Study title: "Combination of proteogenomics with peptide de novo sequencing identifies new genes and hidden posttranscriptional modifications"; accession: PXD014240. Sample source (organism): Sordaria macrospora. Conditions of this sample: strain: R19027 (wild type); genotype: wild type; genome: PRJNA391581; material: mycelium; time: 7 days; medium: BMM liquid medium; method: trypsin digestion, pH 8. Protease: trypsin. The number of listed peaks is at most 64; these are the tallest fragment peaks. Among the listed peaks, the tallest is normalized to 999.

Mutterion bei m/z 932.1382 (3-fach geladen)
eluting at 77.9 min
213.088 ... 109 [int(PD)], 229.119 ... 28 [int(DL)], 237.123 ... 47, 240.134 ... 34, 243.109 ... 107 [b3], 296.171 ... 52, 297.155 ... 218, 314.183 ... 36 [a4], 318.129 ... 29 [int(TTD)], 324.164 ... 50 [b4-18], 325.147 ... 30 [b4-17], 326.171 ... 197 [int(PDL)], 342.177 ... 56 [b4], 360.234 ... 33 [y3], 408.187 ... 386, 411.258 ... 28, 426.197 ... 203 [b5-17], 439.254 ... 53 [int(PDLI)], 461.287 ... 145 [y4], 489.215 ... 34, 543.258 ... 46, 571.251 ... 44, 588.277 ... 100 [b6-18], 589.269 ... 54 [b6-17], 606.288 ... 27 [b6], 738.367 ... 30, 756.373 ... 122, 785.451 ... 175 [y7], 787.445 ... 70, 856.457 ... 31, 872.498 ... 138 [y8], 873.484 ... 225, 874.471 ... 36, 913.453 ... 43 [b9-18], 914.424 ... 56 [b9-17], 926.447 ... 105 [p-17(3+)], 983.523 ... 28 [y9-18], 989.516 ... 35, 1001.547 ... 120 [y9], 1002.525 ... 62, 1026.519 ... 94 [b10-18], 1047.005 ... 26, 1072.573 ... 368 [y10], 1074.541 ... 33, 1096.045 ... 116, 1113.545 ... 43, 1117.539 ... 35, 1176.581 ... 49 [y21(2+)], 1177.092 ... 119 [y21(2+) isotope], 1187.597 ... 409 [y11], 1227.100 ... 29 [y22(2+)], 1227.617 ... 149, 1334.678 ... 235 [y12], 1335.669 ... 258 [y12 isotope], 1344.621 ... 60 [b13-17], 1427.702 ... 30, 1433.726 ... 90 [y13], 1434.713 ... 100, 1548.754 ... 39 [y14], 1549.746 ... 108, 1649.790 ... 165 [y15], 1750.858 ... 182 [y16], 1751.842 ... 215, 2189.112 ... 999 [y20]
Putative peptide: QGGVTYPDLITTDVFDAQ(+0.98)SPLNTGKR
P(correct): 0.70
Not ruled out: QGGVTYPDLITTDVFDAQSPLN(+0.98)TGKR, probability 0.30
Observed mass: 2793.393 Da